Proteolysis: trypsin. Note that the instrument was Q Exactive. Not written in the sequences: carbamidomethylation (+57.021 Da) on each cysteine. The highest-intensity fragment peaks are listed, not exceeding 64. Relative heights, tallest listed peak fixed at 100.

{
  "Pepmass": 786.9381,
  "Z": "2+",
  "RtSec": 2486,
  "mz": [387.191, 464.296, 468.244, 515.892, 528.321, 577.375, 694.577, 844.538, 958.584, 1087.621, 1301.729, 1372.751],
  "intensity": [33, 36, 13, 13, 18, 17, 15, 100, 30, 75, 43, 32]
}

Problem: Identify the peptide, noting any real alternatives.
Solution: SLADVENPGLIFLGK (confident)

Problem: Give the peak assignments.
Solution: 387.191 (b4); 464.296 (y4); 468.244 (b5-H2O); 528.321 (int(PGLIF)); 577.375 (y5); 844.538 (y8); 958.584 (y9); 1087.621 (y10); 1301.729 (y12); 1372.751 (y13)

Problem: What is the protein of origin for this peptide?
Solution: Electron transfer flavoprotein subunit beta, mitochondrial (ETFB, Q9LSW8), residues 103 to 117; it is shared, with other genes numbering 6.

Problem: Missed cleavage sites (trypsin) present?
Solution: No missed sites.